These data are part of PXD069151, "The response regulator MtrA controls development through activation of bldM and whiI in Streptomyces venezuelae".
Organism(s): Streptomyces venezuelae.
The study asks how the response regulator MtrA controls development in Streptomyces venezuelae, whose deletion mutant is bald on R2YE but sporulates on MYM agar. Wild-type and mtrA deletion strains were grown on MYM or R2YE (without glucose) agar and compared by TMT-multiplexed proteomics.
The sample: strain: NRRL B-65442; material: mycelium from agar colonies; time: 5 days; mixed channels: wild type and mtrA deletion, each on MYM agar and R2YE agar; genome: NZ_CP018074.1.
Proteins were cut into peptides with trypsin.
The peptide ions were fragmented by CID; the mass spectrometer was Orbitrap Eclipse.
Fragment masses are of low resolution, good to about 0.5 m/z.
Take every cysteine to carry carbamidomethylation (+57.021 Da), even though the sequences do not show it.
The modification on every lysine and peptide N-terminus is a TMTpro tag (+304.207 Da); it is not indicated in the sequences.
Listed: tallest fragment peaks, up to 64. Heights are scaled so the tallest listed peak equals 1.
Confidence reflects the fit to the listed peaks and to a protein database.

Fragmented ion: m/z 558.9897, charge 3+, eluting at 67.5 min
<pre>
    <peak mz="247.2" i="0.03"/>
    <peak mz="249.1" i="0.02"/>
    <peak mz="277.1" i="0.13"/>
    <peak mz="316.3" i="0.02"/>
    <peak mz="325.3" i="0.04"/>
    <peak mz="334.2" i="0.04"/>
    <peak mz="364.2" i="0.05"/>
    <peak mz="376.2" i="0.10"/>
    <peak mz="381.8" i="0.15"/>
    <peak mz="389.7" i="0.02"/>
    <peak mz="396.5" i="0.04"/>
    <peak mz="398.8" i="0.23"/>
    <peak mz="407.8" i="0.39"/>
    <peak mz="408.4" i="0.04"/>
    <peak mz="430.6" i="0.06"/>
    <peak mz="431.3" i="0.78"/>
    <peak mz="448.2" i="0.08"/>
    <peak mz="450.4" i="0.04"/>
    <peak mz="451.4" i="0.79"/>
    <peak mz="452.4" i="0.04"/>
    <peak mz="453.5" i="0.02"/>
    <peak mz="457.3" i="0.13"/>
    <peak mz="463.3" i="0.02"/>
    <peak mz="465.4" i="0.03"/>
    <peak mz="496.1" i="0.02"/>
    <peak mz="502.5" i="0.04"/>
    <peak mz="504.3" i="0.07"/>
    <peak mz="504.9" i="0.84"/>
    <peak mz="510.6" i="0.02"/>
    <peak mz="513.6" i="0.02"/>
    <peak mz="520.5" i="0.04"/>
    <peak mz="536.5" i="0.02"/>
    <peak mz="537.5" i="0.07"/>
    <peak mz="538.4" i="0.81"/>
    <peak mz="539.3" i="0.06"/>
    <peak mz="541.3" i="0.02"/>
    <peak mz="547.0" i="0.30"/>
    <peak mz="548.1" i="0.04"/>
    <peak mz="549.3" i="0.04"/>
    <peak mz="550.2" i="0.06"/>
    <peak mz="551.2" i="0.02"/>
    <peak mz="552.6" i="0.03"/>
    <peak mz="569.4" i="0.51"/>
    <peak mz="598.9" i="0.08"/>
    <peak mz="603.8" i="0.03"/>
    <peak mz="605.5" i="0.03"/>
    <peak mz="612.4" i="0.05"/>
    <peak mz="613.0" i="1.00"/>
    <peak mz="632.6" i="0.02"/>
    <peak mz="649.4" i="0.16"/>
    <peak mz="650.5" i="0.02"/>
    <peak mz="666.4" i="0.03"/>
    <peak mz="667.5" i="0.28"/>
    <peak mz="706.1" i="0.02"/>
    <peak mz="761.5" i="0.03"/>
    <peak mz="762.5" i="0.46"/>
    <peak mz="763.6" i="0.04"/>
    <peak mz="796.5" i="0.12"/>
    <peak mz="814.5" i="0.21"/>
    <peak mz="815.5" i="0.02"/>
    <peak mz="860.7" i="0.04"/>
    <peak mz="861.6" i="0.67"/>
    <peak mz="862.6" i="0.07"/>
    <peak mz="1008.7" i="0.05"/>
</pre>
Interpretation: TGDAIVFESK
Certainty: 99%
Protein's organism: Streptomyces venezuelae | Residues the ladder does not order: T1-A4
Labelled peaks: b5^2 = 381.8, y4^2 = 407.8, b6^2 = 431.3, y5-H2O^2 = 448.2, y1 = 451.4, y1 iso1 = 452.4, y5^2 = 457.3, b7^2 = 504.9, y2-H2O = 520.5, y2 = 538.4, y2 iso1 = 539.3, b8^2 = 569.4, b9^2 = 613.0, b4 = 649.4, b4 iso1 = 650.5, y3 = 667.5, b5 = 762.5, b5 iso1 = 763.6, y4-H2O = 796.5, y4 = 814.5, y4 iso1 = 815.5, b6 = 861.6, b6 iso1 = 862.6